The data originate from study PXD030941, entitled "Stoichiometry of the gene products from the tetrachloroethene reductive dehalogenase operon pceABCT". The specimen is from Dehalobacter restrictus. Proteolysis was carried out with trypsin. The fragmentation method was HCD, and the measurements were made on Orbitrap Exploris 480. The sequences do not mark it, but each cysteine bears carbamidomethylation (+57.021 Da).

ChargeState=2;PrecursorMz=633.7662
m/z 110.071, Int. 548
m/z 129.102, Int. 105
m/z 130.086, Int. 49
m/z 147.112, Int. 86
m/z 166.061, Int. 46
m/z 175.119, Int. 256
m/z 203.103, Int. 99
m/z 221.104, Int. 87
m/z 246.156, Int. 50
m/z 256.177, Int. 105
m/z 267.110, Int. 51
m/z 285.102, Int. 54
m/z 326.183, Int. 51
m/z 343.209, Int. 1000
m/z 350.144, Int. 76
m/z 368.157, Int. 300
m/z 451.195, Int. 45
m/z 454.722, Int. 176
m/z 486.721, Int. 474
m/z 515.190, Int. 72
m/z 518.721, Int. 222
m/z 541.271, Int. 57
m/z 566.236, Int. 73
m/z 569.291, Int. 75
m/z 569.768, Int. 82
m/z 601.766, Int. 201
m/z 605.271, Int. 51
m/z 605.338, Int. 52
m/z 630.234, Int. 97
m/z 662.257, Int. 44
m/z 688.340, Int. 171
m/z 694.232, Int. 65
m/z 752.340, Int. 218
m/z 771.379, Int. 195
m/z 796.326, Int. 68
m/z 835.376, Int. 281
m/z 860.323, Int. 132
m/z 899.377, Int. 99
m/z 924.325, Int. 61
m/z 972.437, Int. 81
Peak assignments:
y1 +R 175.119
y2 +A 246.156
y3 +P 343.209
y5 +M[+15.9949]D 605.271
y6 +F 752.340
y7 +M[+15.9949] 899.377
y8^2 +H 518.721
b3 +TEH 368.157
b4 +M[+15.9949] 515.190
b5 +F 662.257
b7 +M[+15.9949]D 924.325
y3-NH3 326.183
y5-CH4SO 541.271
y6-CH4SO 688.340
y7-CH4SO 835.376
y8-CH4SO 972.437
y8-CH4SO^2 486.721
b3-H2O 350.144
b4-CH4SO 451.195
b7-CH4SO 860.323
a2 203.103
precursor-CH4SO^2 601.766
int(EH) 267.110
int(HM[+15.9949]) 285.102
imm(H) 110.071
Putative peptide: TEHM[+15.9949]FM[+15.9949]DPAR
Assignment confidence: 0.99
Modifications: oxidation on M4 and oxidation on M6; Chemical formula: C52H79N15O18S2; Cleavages seen: 7 of 9; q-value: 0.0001; Protein: Pyruvate, phosphate dikinase (GQ588_03370, A0A857DGC1); Residues: 561-570; Precursor neutral mass: 1265.518 Da; Residues whose order the peaks leave open: T1-E2, M6-D7